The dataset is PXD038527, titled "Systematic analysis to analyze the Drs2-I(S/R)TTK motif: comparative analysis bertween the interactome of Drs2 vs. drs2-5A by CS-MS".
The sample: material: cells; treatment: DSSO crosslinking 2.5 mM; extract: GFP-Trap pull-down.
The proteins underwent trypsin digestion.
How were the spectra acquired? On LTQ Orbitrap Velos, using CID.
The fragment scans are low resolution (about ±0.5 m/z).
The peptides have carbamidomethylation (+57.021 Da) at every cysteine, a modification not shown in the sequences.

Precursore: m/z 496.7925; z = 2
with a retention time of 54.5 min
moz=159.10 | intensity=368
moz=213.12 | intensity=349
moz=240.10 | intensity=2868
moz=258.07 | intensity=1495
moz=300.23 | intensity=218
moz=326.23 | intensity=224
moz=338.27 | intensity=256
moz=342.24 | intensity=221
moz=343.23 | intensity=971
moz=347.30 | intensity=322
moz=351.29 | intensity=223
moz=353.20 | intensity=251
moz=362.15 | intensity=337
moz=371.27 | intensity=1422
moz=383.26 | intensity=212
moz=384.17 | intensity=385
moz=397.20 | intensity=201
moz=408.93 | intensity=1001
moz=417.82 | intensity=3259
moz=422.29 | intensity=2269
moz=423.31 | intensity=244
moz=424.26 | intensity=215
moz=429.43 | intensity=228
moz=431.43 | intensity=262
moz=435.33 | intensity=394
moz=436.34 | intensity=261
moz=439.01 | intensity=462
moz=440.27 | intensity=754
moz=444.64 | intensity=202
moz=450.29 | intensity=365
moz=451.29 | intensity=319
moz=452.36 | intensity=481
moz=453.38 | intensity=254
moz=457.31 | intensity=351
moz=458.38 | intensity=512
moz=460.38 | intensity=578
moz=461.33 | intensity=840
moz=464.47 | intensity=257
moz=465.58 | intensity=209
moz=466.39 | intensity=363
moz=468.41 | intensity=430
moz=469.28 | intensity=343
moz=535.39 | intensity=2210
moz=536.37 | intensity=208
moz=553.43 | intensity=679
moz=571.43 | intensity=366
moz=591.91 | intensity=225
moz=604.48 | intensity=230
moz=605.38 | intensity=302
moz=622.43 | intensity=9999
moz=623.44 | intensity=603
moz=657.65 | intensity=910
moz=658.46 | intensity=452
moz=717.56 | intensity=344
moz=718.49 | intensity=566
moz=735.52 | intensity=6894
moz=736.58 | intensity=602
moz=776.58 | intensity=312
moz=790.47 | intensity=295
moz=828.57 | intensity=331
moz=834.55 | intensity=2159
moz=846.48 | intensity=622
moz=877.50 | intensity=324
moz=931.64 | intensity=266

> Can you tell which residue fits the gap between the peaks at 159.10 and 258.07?
A residue mass of 99.07, that of valine (V), matches the observed gap of 98.97.

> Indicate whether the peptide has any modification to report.
Modifications to report: none.

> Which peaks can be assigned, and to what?
y3 +FQK at 422.29 | y4 +I at 535.39 | y5 +S at 622.43 | y6 +L at 735.52 | y7 +V at 834.55 | y7(2+) at 417.82 | y8(2+) +S at 461.33 | b2 +AS at 159.10 | b3 +V at 258.07 | b4 +L at 371.27 | b5 +S at 458.38 | b6 +I at 571.43 | b8 +FQ at 846.48 | y5-H2O at 604.48 | y5-NH3 at 605.38 | y6-H2O at 717.56 | y7-H2O(2+) at 408.93 | b3-H2O at 240.10 | b4-H2O at 353.20 | b5-H2O at 440.27 | b6-H2O at 553.43 | b8-H2O at 828.57 | a4 at 343.23 | y3 iso1 at 423.31 | y4 iso1 at 536.37 | y5 iso1 at 623.44 | y6 iso1 at 736.58

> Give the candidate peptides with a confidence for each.
ASVLSIFQK
Probability: 0.99

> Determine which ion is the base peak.
m/z 622.43 is assigned as y5, that is, the last 5 residues (SIFQK), charge 1+.

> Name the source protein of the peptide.
Trafficking protein particle complex II-specific subunit 130 (TRS130, Q03660), residues 177 to 185.